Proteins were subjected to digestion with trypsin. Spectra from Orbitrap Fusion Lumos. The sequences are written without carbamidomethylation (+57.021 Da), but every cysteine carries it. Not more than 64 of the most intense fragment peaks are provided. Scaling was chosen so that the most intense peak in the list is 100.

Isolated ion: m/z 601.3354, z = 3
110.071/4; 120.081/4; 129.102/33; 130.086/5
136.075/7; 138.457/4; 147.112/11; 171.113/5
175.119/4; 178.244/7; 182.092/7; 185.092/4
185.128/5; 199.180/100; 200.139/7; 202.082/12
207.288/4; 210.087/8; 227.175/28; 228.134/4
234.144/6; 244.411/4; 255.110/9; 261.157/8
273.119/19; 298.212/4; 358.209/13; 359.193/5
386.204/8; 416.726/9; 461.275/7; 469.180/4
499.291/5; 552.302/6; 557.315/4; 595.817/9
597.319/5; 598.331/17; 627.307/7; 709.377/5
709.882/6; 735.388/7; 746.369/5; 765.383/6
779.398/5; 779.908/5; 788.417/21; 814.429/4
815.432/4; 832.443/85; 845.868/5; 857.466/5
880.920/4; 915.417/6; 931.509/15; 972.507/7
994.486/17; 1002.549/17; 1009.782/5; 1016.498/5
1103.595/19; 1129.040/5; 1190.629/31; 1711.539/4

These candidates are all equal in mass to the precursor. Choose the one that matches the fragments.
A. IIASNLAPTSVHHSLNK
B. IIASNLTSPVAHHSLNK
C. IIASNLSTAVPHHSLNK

Pick C, IIASNLSTAVPHHSLNK.

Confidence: high
Matched peaks:
mz,ion
110.071,immonium H
129.102,y1-18
130.086,y1-17
147.112,y1
171.113,internal AV
185.128,internal IA
199.180,a2
200.139,internal NL-28
202.082,internal SN
227.175,b2
228.134,internal NL
255.110,internal ASN-18
261.157,y2
273.119,internal ASN
298.212,b3
359.193,y6-18^2
386.204,internal IASN
416.726,y7^2
461.275,y4
499.291,b5
552.302,y10^2
595.817,y11^2
598.331,y5
709.377,y13^2
709.882,y13^2 M+1
735.388,y6
779.908,y15-17^2
788.417,y15^2
814.429,y7-18
815.432,y7-18 M+1
832.443,y7
931.509,y8
1002.549,y9
1103.595,y10
1190.629,y11